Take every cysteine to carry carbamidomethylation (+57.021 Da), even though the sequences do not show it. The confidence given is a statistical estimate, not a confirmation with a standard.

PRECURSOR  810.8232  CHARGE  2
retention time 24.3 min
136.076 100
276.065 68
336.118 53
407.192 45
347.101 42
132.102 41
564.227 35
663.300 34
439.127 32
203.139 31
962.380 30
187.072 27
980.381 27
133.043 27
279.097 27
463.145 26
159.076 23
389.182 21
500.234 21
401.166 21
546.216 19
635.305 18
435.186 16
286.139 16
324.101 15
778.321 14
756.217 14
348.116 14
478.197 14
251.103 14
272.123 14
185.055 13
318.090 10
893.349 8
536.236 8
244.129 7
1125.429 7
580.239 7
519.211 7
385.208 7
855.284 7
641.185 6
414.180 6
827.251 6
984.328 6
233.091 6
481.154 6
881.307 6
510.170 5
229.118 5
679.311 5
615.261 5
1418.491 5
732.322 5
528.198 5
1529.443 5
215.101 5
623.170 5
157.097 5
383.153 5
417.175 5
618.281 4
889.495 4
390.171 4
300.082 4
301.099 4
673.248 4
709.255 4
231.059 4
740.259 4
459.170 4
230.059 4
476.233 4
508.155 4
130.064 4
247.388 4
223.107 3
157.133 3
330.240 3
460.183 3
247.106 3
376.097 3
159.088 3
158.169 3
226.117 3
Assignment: YDGVEVDDSYCDAL (0.99)
Formula: C68H97N15O29S
Theoretical neutral mass: 1619.6297 Da
Mass error: +1.3 ppm
Bond coverage: 11 of 13
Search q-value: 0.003
From protein: ADAMTS-like protein 2 (Adamtsl2, Q7TSK7)
Residues: 600-613
Neutral mass: 1619.632 Da
Residues whose order the peaks leave open: Y1-D2, C11-D12
Identified fragments:
y1	132.102
Imm-C(cam)	133.043
Imm-Y	136.076
int. GV	157.097
int. DA-CO	159.076
int. DA	187.072
y2	203.139
int. VD	215.101
int. VE	229.118
int. DD	231.059
a2	251.103
int. DGV	272.123
int. CD	276.065
b2	279.097
int. GVE	286.139
int. DDS-H2O	300.082
int. DDS	318.090
int. YC	324.101
b3	336.118
int. CDA	347.101
int. GVEV	385.208
int. DGVE	401.166
a4	407.192
b4-H2O	417.175
b4	435.186
int. YCD	439.127
int. EVDD	459.170
y4-H2O	460.183
y4	478.197
int. DDSY	481.154
a5	536.236
b5-H2O	546.216
b5	564.227
a6	635.305
b6	663.300
b7	778.321
b8	893.349
b9-H2O	962.380
b9	980.381
b10-H2O	1125.429
b12	1418.491

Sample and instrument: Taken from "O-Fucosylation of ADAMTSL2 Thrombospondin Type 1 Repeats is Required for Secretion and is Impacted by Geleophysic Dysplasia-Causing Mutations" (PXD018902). The sample was sourced from Mus musculus. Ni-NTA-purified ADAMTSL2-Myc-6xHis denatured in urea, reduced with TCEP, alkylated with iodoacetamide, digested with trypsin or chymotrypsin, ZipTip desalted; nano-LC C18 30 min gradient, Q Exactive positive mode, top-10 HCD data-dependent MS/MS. The sample: strain: HEK293T (expression host); material: purified recombinant ADAMTSL2-Myc-6xHis protein. Proteins were subjected to digestion with trypsin. Spectra were recorded on Q Exactive using HCD fragmentation.